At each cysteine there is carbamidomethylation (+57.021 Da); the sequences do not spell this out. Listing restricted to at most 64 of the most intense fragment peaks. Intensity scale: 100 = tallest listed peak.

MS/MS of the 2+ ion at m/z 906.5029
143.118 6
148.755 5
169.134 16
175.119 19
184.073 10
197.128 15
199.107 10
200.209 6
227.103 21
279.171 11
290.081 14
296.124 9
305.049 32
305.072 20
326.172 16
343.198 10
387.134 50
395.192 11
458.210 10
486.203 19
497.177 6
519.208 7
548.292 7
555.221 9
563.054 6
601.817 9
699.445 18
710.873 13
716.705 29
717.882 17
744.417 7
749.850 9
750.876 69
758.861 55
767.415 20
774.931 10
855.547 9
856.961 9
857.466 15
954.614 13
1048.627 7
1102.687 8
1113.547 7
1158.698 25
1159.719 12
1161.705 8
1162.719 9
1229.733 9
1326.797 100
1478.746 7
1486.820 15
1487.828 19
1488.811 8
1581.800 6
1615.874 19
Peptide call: VPECPAGFVRPPLIIF
Estimated confidence: 99%
Close rivals: none close
Modifications: only the fixed ones
Elemental formula: C87H134N20O20S
Precursor mass error: +6.0 ppm
Bond coverage: 11 of 15
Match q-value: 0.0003
Protein: Autotaxin (Enpp2, Q9R1E6)
Protein positions: 153-168
Protein's organism: Mus musculus
Measured neutral mass: 1810.991 Da
Termini: one end was not made by the enzyme
Order taken from the database: G7-F8, P11-L13, I15-F16
Assignments:
169.13,a2
197.13,b2
279.17,y2
326.17,b3
387.13,int. PEC
458.21,a4
486.20,b4
555.22,int. PECPA
699.45,y6
710.87,b13(2+)
767.42,b14(2+)
855.55,y7
856.96,y15(2+)
857.47,y15(2+) isotope
954.61,y8
1113.55,b10
1158.70,y10
1229.73,y11
1326.80,y12
1486.82,y13
1487.83,y13 isotope
1615.87,y14

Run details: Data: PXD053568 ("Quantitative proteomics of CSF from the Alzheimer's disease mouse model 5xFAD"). In terms of species, the sample is from Mus musculus. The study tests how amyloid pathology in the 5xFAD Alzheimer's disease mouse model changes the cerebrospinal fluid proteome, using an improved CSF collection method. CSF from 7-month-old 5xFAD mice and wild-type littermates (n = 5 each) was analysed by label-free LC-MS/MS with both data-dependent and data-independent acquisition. Sample conditions: material: cerebrospinal fluid. Digestion was done with trypsin. For these measurements the instrument was Q Exactive HF and fragmentation was done by HCD.